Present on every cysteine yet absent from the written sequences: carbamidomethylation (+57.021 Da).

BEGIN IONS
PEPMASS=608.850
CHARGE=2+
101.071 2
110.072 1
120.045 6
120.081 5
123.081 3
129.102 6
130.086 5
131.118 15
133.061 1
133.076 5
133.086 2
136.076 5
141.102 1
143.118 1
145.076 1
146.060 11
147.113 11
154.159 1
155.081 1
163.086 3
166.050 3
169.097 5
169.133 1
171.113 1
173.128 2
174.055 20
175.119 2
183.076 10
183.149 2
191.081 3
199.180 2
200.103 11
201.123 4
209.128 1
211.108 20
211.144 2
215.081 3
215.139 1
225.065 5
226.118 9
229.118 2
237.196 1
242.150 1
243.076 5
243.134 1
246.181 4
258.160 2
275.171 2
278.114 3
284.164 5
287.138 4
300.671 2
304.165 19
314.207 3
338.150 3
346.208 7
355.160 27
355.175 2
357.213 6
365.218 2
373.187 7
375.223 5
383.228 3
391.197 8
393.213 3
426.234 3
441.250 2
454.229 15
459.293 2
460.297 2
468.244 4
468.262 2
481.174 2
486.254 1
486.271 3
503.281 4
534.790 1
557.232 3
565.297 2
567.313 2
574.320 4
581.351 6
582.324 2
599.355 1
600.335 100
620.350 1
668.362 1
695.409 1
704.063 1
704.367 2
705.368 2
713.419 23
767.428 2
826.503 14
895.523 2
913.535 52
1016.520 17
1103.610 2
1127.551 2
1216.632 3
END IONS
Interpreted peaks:
| m/z | ion |
|---|---|
| 101.071 | imm(Q) |
| 129.102 | y1-H2O |
| 130.086 | y1-NH3 |
| 147.113 | y1 |
| 173.128 | int. SL-CO |
| 183.149 | int. LP-CO |
| 201.123 | int. SL |
| 211.108 | int. EV-H2O |
| 211.144 | int. LP |
| 226.118 | int. PQ |
| 229.118 | int. EV |
| 246.181 | y2 |
| 278.114 | int. W[Trp->Kynurenin]S |
| 300.671 | y5++ |
| 304.165 | b2 |
| 314.207 | int. SLL |
| 355.160 | int. PQE |
| 357.213 | y6++ |
| 373.187 | b3-H2O |
| 375.223 | y3 |
| 391.197 | b3 |
| 454.229 | int. PQEV |
| 468.244 | int. LPQE |
| 486.254 | y4-NH3 |
| 486.271 | b4-H2O |
| 503.281 | y4 |
| 582.324 | y5-H2O |
| 599.355 | b5-H2O |
| 600.335 | y5 |
| 695.409 | y6-H2O |
| 713.419 | y6 |
| 826.503 | y7 |
| 895.523 | y8-H2O |
| 913.535 | y8 |
| 1103.610 | y9 |
Candidates, best first:
* LW[Trp->Kynurenin]SLLPQEVK | 0.90
Chemical formula: C57H93N13O16 | Theoretical neutral mass: 1215.6863 Da | Intensity explained: 62%

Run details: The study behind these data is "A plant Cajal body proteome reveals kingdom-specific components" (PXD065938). Source species: Nicotiana benthamiana. Sample conditions: material: leaf; extract: streptavidin-enriched biotinylated proteins; treatment: biotin labelling; method: Q Exactive HF, top7; pooled peak list. The proteins had been digested by trypsin. Charge deconvolution was applied to those fragments whose charge was readable.